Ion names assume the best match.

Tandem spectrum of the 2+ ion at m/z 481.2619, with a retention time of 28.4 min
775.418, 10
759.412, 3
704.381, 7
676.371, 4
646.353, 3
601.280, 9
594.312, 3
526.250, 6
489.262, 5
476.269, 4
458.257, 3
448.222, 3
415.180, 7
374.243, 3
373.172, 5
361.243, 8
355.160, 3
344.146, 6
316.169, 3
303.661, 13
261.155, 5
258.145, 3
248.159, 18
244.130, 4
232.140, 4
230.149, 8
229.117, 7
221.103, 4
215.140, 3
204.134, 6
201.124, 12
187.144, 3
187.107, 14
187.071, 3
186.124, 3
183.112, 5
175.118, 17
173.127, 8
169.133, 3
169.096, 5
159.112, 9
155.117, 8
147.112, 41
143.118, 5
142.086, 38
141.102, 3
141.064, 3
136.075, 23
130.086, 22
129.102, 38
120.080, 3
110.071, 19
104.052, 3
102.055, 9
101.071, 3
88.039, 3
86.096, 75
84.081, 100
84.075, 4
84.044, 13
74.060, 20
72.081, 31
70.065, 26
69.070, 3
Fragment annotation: y1 +K (147.11) | y2 +T (248.16) | y3 +L (361.24) | y4 +D (476.27) | y6 +VE (704.38) | b2 +KE (258.15) | b5 +VED (601.28) | y1-H2O (129.10) | y1-NH3 (130.09) | y4-H2O (458.26) | a2 (230.15) | internal VED (344.15) | V immonium (72.08) | T immonium (74.06) | E-H2O immonium (84.04) | K-NH3 immonium (84.08) | L/I immonium (86.10) | D immonium (88.04) | E immonium (102.06)
Candidate: KEVEDLTK (0.90); alternatively EDKLDLTK (0.10)
Mods: none
Formula: C41H72N10O16
Theoretical neutral mass: 960.5128 Da
Precursor mass error: -3.7 ppm
Backbone bonds with an ion: 5 of 7
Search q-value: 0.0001

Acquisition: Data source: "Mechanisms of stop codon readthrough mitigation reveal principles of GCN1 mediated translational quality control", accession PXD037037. Species listed for the study: Caenorhabditis elegans and Homo sapiens. Proteins were proteolysed with trypsin. Setup: Q Exactive HF, HCD.